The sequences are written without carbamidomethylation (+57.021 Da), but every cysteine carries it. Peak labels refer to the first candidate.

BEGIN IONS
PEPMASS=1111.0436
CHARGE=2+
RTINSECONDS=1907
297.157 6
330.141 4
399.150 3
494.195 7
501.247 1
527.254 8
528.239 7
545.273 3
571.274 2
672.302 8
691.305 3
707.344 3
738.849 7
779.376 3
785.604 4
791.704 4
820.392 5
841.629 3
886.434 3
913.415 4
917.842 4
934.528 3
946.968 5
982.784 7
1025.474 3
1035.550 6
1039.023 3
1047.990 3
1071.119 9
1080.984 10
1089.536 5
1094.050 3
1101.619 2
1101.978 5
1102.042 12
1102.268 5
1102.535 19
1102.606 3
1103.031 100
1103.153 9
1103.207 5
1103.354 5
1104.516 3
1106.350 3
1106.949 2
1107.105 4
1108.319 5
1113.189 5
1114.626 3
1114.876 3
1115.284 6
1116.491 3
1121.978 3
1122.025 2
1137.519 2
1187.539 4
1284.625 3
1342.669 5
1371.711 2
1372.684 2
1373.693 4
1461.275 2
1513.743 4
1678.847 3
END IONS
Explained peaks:
707.344 y6
1284.625 y11
1513.743 y14
330.141 b3
545.273 b5
779.376 b7
1187.539 b11
527.254 b5-H2O
528.239 b5-NH3
691.305 b6-NH3
1102.042 parent-H2O++
1102.535 parent-NH3++
Interpretation: QSNSKYAASSYLTLTGSEWK
Match confidence: strong
Error: +1.2 ppm
Intensity explained: 19%
Backbone bonds with an ion: 7 of 19
Measured neutral mass: 2220.073 Da

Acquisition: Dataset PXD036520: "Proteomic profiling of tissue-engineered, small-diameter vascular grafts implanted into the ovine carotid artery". The biological material was derived from Ovis aries. The protease here was trypsin. Run on timsTOF Pro.